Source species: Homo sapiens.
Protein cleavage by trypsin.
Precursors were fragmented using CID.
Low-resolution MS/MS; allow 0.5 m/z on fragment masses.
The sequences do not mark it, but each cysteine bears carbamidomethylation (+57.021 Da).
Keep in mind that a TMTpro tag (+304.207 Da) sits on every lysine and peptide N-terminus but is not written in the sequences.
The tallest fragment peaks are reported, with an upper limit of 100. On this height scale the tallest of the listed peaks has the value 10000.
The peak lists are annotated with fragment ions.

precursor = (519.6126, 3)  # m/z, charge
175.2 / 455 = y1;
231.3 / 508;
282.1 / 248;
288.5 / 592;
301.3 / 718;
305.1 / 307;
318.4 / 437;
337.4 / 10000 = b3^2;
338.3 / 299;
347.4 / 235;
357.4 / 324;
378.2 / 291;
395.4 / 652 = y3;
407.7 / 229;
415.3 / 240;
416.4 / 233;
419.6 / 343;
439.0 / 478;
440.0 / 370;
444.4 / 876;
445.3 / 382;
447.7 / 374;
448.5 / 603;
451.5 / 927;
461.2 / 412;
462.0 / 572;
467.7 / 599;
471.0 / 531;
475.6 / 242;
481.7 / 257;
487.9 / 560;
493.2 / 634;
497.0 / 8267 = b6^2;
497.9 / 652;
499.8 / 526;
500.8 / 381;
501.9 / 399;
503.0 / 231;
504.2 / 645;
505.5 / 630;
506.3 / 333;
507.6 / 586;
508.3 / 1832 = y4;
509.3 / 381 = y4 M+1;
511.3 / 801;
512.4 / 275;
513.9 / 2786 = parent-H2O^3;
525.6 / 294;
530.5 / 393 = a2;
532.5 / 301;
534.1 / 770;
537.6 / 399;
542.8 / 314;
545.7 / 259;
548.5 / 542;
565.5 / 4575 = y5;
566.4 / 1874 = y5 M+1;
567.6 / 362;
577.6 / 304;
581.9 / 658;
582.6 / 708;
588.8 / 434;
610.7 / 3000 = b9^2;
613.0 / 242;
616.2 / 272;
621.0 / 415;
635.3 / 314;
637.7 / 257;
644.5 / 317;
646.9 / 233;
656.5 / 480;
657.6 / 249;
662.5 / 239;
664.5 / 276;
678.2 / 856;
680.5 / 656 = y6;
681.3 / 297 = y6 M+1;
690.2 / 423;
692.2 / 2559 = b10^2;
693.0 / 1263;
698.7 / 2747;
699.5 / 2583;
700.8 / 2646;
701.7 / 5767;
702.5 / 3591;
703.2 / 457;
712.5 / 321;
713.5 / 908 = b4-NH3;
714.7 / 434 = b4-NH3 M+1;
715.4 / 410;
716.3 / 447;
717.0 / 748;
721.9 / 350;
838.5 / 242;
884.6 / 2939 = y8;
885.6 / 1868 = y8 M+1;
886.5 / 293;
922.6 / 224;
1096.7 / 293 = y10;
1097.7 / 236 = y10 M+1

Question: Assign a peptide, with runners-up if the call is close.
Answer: RPDGFDGLGYR
ID confidence: 99%

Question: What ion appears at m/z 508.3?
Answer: Peak at m/z 508.3, assigned y4: the last 4 residues (LGYR), charge 1+.

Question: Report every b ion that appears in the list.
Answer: b3, b6, b9 and b10.

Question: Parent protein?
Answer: Mitochondrial outer membrane protein SLC25A46 (SLC25A46, Q96AG3), residues 5 to 15.

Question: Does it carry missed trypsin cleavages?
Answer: Missed sites: 0.